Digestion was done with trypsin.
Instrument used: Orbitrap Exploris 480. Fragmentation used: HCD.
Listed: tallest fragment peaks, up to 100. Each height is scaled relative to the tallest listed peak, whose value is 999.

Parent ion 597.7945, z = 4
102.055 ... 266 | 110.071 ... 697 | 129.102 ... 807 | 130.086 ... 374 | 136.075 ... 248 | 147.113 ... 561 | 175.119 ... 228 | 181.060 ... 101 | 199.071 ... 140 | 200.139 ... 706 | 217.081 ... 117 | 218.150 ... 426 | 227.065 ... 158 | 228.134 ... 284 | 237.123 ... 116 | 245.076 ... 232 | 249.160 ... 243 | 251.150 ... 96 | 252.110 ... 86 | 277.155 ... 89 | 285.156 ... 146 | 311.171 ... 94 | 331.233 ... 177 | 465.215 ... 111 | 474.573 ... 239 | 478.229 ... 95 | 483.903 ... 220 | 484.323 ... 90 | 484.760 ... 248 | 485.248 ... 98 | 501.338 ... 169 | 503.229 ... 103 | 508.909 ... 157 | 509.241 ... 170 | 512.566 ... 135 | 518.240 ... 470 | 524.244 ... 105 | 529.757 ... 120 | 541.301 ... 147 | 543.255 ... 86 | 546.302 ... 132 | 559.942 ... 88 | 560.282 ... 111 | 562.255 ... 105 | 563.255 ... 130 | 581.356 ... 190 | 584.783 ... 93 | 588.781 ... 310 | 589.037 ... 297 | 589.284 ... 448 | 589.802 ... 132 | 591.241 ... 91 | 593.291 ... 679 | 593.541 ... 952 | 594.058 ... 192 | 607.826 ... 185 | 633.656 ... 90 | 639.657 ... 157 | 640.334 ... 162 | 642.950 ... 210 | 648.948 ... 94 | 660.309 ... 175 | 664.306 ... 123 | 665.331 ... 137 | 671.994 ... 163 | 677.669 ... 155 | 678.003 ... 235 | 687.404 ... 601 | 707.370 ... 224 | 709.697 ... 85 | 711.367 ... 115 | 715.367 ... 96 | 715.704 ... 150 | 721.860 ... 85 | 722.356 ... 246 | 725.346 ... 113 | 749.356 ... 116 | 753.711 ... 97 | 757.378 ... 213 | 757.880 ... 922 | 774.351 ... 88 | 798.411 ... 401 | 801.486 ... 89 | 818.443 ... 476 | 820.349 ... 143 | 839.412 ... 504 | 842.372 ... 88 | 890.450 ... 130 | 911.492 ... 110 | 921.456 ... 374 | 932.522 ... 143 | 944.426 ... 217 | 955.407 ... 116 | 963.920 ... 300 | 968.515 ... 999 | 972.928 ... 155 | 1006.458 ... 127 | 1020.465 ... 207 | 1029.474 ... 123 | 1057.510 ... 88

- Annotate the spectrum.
  147.113: y1 +K; 218.150: y2 +A; 331.233: y3 +L; 501.338: y5 +GL; 687.404: y7 +GE; 818.443: y8 +M; 921.456: y9 +C; 529.757: y10 2+ +H; 707.370: y13 2+ +KLN; 560.282: y16 3+ +GAH; 890.450: y17 2+ +T; 639.657: y18 3+ +H; 677.669: y19 3+ +N; 715.367: y20 3+ +L; 753.711: y21 3+ +D; 245.076: b2 +ED; 524.244: b14 3+; 972.928: b18 2+; 648.948: b18 3+; 1029.474: b19 2+ +L; 129.102: y1-H2O; 130.086: y1-NH3; 200.139: y2-H2O; 227.065: b2-H2O; 820.349: b8-H2O; 543.255: b10-H2O 2+; 725.346: b13-H2O 2+; 842.372: b15-H2O 2+; 963.920: b18-H2O 2+; 1020.465: b19-H2O 2+; 102.055: a1; 217.081: a2; 593.291: precursor-H2O 4+; 593.541: precursor-NH3 4+; 110.071: immonium H; 678.003: y19 3+ 13C; 715.704: y20 3+ 13C

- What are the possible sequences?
  EDLNHTGAHKLNHCMGEGLLAK (prob. 0.99)
Apparently also in the isolation window: NIGISAHIDAGK, 2+, precursor 598.33. Ions: 228.134: b2; 285.156: b3; 798.411: y8; 911.492: y9; 968.515: y10